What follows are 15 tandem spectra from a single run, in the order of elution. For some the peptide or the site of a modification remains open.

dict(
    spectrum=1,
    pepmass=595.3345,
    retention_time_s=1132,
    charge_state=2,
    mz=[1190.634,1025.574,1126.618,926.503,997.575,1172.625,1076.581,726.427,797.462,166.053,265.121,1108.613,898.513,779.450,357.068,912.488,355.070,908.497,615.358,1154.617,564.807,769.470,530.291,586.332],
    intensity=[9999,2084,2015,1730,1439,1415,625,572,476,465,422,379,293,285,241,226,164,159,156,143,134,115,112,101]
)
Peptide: not identified

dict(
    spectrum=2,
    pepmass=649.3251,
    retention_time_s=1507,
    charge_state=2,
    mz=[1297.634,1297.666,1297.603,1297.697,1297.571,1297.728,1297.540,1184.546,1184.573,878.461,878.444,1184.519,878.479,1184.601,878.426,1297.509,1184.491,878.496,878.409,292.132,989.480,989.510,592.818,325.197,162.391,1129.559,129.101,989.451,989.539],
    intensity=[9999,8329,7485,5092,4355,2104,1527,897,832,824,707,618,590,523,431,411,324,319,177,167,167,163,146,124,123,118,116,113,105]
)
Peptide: no confident match

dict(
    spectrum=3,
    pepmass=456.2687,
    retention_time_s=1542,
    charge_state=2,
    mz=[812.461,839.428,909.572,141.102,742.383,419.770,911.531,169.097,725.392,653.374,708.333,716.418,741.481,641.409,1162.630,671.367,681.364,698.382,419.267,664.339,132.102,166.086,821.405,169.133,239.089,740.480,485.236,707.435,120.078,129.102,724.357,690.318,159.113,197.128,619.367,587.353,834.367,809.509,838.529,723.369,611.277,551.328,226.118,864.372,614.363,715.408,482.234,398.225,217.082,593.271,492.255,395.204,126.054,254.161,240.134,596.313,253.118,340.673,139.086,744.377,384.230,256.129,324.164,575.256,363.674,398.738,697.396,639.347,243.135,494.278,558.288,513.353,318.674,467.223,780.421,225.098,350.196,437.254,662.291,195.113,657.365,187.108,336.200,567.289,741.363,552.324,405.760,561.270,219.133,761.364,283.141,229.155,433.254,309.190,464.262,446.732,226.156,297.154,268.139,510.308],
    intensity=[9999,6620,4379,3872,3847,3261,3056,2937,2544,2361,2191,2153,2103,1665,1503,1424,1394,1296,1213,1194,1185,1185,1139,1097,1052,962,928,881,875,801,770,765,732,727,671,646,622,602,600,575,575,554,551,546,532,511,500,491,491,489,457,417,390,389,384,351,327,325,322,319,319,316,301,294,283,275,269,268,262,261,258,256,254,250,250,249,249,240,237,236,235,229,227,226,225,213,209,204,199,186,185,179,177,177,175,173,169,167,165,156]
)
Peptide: VPQGKGNVL
ID confidence: 0.98
Modifications: none
Elemental formula: C40H70N12O12
Error: -0.8 ppm
Identified fragments: y(1) (132.10) | a(2) (169.13) | b(2) (197.13) | internal PQG (283.14) | y(8)-NH3^2+ (398.23) | b(5) (510.31) | y(6) (587.35) | a(7) (653.37) | b(7)-NH3 (664.34) | b(7) (681.36) | y(7)-NH3 (698.38) | y(7) (715.41) | y(8) (812.46) | precursor (911.53)

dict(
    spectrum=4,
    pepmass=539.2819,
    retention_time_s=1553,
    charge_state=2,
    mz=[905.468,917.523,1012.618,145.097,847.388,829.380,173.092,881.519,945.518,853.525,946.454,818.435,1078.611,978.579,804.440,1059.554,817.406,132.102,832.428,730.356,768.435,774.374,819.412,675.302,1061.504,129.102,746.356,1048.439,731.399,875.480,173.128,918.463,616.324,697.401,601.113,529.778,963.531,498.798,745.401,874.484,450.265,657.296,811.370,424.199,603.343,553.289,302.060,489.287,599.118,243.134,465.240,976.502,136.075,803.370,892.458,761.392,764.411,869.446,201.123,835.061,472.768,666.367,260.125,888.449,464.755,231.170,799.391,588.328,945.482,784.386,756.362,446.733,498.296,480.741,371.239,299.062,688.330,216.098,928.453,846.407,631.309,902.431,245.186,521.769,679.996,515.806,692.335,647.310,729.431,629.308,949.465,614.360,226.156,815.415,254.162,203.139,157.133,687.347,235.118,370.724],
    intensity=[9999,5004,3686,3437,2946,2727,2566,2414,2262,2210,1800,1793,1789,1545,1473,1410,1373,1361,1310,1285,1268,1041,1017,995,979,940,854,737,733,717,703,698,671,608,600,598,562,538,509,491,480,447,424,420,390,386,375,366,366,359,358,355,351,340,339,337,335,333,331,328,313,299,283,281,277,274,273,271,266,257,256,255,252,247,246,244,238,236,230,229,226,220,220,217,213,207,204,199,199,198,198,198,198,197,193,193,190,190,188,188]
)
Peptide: TASSQRDTVL
ID confidence: 0.99
Modifications: none
Elemental formula: C43H76N14O18
Error: +2.8 ppm
Identified fragments: y(1) (132.10) | a(2) (145.10) | b(2) (173.09) | y(2) (231.17) | b(3) (260.13) | b(8)^2+ (424.20) | y(5) (603.34) | b(6) (631.31) | y(6) (731.40) | y(7) (818.44) | b(8)-H2O (829.38) | b(8) (847.39) | y(8)-NH3 (888.45) | y(8) (905.47) | a(9) (918.46) | b(9)-H2O (928.45) | b(9) (946.45) | y(9) (976.50)

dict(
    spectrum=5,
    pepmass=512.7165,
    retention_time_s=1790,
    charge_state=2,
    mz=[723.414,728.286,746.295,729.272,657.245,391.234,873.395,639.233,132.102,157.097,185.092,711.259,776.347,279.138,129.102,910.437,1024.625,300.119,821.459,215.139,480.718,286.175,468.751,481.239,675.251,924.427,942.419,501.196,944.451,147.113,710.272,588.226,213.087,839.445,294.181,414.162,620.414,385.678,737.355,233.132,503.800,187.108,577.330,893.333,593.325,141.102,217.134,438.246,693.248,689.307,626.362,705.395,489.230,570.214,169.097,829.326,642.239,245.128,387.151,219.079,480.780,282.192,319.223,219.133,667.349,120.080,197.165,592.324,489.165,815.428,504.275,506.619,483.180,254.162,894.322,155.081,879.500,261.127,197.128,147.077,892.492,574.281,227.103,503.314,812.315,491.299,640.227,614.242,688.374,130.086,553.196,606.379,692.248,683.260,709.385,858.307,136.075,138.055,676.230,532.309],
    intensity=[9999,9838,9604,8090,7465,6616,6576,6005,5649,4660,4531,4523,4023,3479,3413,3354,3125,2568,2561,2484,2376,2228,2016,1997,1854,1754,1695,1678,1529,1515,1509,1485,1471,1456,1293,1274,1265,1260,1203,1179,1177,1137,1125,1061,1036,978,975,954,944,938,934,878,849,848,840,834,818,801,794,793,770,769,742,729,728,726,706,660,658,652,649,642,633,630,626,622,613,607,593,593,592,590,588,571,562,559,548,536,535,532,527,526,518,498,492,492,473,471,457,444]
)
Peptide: SPSDNSSAM(ox)L
ID confidence: 0.99
Modifications: oxidation on M9
Elemental formula: C39H65N11O19S
Error: +0.5 ppm
Identified fragments: y(1) (132.10) | a(2) (157.10) | b(2) (185.09) | y(2)-CH4SO (215.14) | y(2)-H2O (261.13) | y(2) (279.14) | y(3)-CH4SO (286.18) | internal PSD (300.12) | b(4) (387.15) | internal PSDN (414.16) | precursor-CH4SO^2+ (480.72) | b(5)-H2O (483.18) | b(5) (501.20) | b(6)-H2O (570.21) | y(6)-CH4SO (574.28) | b(6) (588.23) | b(7)-H2O (657.25) | y(7)-CH4SO (689.31) | b(8)-H2O (728.29) | b(8)-NH3 (729.27) | b(8) (746.30) | y(8)-CH4SO (776.35) | y(9)-CH4SO (873.40) | b(9) (893.33)

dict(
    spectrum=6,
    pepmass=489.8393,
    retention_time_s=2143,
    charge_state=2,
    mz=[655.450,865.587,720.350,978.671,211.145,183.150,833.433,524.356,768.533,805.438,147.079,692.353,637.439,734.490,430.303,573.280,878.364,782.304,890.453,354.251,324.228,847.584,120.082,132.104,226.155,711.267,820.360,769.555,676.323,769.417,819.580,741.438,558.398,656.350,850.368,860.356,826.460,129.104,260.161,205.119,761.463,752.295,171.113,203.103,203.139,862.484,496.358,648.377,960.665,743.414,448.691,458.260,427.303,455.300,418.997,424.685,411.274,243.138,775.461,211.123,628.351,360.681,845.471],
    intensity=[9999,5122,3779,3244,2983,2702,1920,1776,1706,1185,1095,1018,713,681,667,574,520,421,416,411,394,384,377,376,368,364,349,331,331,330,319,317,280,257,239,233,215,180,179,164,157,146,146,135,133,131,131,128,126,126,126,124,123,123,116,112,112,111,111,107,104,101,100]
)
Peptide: LPIPKKGIL
ID confidence: 0.98
Modifications: none
Elemental formula: C48H87N11O10
Error: +0.3 ppm
Identified fragments: y(1) (132.10) | internal GI (171.11) | a(2) (183.15) | b(2) (211.15) | internal PK (226.16) | b(3) (324.23) | internal PKK (354.25) | internal PKKG (411.27) | internal KKGI (427.30) | y(4) (430.30) | internal PKKGI (524.36) | y(5) (558.40) | y(6) (655.45) | b(7) (734.49) | y(7) (768.53) | a(8) (819.58) | b(8) (847.58) | y(8) (865.59) | precursor (978.67)

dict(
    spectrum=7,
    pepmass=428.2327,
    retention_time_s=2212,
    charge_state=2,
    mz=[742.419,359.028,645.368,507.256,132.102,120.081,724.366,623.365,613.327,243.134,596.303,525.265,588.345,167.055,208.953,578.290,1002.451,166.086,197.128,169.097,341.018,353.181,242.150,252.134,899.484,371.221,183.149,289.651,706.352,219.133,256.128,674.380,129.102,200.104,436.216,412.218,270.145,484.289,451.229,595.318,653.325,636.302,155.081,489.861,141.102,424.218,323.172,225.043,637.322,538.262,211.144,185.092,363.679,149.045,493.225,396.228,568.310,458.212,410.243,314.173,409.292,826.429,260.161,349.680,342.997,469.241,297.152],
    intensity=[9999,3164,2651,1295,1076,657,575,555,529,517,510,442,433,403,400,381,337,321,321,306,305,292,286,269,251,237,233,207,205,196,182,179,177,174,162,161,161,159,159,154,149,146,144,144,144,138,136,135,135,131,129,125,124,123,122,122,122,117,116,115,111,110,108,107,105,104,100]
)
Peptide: APSPATAQL
ID confidence: 0.98
Modifications: none
Elemental formula: C37H62N10O13
Error: +1.2 ppm
Identified fragments: y(1) (132.10) | a(2) (141.10) | b(2) (169.10) | y(2)-H2O (242.15) | y(2)-NH3 (243.13) | b(3) (256.13) | y(2) (260.16) | y(3)-NH3 (314.17) | b(4) (353.18) | b(5) (424.22) | b(6)-H2O (507.26) | b(6) (525.27) | a(7) (568.31) | b(7)-H2O (578.29) | b(7) (596.30) | b(8)-H2O (706.35) | b(8) (724.37)

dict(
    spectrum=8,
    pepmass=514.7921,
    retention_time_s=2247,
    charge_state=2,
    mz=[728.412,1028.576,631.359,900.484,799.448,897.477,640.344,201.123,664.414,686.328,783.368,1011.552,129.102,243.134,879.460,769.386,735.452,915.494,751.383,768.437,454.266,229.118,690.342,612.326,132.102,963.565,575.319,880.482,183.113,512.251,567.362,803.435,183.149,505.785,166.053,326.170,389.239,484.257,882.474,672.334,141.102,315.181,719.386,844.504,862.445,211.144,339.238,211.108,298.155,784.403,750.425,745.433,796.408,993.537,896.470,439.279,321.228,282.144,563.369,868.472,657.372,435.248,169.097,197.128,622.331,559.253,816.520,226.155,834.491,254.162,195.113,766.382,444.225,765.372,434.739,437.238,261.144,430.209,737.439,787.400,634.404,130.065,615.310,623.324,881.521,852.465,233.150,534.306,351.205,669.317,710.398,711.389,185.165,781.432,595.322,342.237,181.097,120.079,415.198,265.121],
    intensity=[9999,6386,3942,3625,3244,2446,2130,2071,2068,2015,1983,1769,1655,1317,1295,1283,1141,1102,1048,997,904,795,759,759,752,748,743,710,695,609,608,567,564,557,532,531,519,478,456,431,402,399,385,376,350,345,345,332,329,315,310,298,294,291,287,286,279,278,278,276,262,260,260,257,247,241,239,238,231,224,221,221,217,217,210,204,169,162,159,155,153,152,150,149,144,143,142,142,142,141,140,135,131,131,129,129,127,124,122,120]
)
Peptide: KPIDWKEL
ID confidence: 0.99
Modifications: none
Elemental formula: C49H77N11O13
Error: -0.6 ppm
Identified fragments: y(1) (132.10) | b(2) (226.16) | y(2)-H2O (243.13) | y(2) (261.14) | b(3)-H2O (321.23) | internal PID (326.17) | b(3) (339.24) | y(3) (389.24) | internal IDW (415.20) | internal DWK (430.21) | b(4)-NH3 (437.24) | internal WKE (444.23) | b(4) (454.27) | precursor-H2O^2+ (505.79) | internal PIDW (512.25) | internal DWKE (559.25) | y(4) (575.32) | b(5)-H2O (622.33) | b(5)-NH3 (623.32) | b(5) (640.34) | y(5)-H2O (672.33) | y(5) (690.34) | b(6)-H2O (750.43) | b(6) (768.44) | internal PIDWKE (769.39) | y(6) (803.44) | y(7)-H2O (882.47) | b(7) (897.48) | y(7) (900.48) | precursor (1028.58)

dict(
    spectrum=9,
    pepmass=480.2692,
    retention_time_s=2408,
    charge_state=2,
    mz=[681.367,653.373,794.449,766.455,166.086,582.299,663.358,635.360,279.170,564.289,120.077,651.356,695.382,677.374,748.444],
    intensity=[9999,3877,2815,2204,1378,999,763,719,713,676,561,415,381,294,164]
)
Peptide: GPRSPSVIF
ID confidence: 0.90
Modifications: none
Elemental formula: C44H70N12O12
Error: +0.2 ppm
Identified fragments: y(1) (166.09) | y(2) (279.17) | b(6)-H2O (564.29) | b(6) (582.30) | a(7) (653.37) | b(7)-H2O (663.36) | b(7) (681.37) | a(8) (766.46) | b(8) (794.45)

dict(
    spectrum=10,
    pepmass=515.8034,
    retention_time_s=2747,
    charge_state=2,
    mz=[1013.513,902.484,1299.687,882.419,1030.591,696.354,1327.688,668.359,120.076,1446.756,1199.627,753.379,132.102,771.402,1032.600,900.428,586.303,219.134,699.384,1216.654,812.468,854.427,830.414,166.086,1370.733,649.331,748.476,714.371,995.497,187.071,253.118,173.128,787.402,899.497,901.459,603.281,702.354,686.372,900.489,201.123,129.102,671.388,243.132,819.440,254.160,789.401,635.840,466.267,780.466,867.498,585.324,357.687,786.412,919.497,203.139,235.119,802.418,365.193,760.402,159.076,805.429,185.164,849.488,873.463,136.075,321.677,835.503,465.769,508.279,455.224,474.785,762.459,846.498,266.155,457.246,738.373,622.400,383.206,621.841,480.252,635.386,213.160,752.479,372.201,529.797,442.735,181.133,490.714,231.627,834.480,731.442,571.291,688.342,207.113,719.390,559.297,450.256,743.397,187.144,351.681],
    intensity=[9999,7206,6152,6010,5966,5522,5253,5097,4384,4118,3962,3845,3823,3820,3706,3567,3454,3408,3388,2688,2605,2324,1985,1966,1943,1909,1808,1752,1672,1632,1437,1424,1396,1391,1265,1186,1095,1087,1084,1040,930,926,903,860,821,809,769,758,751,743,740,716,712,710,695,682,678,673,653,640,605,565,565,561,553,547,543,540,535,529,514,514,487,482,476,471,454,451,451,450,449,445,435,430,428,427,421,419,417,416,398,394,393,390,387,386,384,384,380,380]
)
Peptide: KPVNM(ox)LLSI
ID confidence: 0.75
Could also be: something unlisted, probability 0.25
Identified fragments: y(1) (132.10) | y(2)-H2O (201.12) | y(2) (219.13) | b(8)^2+ (450.26) | b(5) (586.30) | b(6)-CH4SO (635.39) | a(6) (671.39) | b(6) (699.38) | b(7)-CH4SO (748.48) | b(7) (812.47) | b(8)-CH4SO (835.50) | b(8) (899.50) | precursor (1030.59)

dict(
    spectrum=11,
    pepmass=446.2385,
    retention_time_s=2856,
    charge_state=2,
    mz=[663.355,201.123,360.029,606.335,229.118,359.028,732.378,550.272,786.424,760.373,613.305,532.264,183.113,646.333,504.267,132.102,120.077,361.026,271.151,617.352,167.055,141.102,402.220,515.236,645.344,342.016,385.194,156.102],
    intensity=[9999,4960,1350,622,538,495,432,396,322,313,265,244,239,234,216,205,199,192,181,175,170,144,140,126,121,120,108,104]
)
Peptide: DLGGRNFL
ID confidence: 0.90
Modifications: none
Elemental formula: C39H62N12O12
Error: +1.6 ppm
Identified fragments: y(1) (132.10) | a(2) (201.12) | b(2) (229.12) | internal RN (271.15) | internal GGRN (385.19) | y(5) (606.34) | b(6) (613.31) | y(6)-NH3 (646.33) | y(6) (663.36) | a(7) (732.38) | b(7) (760.37)

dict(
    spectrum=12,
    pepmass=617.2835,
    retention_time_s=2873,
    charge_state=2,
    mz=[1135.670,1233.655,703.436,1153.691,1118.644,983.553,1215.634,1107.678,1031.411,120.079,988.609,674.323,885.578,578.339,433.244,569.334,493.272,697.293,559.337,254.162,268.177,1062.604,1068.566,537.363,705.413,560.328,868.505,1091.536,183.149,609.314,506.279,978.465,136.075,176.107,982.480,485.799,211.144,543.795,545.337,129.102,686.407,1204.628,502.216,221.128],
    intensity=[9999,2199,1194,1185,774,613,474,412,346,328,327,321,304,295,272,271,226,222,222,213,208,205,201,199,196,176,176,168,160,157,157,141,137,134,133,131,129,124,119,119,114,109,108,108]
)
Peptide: not identified

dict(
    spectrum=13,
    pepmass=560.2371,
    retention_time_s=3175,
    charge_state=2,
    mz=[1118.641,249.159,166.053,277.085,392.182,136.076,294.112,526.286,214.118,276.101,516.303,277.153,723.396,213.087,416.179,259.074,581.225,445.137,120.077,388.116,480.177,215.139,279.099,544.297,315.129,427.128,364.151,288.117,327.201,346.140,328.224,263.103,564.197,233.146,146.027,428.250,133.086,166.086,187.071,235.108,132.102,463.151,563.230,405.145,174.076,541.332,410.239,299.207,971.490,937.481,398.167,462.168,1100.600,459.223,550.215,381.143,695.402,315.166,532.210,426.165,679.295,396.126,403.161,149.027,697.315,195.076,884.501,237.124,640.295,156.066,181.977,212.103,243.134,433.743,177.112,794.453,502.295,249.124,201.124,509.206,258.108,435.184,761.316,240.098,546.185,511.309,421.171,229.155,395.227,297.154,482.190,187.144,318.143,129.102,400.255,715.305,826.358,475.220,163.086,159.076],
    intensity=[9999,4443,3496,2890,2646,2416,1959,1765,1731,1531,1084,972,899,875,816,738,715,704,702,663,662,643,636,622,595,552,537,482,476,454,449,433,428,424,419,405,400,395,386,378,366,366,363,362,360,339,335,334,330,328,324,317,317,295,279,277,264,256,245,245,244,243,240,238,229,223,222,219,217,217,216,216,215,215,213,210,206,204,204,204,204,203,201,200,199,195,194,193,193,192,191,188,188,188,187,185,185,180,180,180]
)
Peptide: no peptide assigned

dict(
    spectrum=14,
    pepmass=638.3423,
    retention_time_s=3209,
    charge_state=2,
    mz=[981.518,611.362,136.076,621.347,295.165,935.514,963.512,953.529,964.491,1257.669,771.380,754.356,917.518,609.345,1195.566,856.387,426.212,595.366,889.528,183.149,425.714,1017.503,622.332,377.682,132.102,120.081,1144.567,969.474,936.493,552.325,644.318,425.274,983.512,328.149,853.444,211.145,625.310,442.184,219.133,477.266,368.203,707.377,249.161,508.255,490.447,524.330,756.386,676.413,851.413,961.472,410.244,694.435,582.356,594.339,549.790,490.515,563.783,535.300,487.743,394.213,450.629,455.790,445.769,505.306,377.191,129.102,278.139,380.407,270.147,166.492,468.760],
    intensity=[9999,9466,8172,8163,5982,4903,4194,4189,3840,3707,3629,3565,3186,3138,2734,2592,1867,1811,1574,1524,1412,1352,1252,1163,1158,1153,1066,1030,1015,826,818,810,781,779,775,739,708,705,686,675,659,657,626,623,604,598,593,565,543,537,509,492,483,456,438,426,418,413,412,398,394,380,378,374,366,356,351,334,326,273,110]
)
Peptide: unidentified

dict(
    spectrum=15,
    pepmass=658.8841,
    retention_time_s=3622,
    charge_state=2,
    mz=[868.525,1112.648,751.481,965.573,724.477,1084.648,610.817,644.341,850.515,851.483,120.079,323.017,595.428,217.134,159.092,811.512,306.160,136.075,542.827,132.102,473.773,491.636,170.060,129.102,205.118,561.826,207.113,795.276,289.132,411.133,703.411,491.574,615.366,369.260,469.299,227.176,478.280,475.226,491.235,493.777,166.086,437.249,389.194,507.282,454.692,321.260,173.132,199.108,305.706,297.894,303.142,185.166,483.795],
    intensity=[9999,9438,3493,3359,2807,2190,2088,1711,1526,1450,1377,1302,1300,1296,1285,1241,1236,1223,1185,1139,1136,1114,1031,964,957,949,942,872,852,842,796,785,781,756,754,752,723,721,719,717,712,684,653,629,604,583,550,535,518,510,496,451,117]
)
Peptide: VLRILESGPFVS
ID confidence: 0.98
Modifications: none
Elemental formula: C61H101N15O17
Error: +2.8 ppm
Identified fragments: Imm-F (120.08) | a(2) (185.17) | y(2) (205.12) | internal IL (227.18) | b(3) (369.26) | b(5) (595.43) | b(6) (724.48) | b(7) (811.51) | b(8)-H2O (850.52) | b(8) (868.53) | b(9) (965.57) | a(10) (1084.65) | b(10) (1112.65)

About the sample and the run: Sample origin: Homo sapiens. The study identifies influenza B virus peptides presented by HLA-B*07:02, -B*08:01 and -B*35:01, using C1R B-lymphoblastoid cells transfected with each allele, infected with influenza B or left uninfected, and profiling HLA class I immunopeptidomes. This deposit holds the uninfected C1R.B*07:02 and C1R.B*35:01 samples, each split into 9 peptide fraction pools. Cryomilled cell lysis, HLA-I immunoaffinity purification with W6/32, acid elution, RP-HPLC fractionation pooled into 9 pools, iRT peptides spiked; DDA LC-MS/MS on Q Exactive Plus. Sample conditions: strain: C1R.B*07:02; material: B-lymphoblastoid cells; genotype: transfected with HLA-B*07:02; treatment: uninfected; extract: HLA class I peptides immunopurified with W6/32 antibody; fraction: pool 9. No digest: the peptides were measured without adding a protease.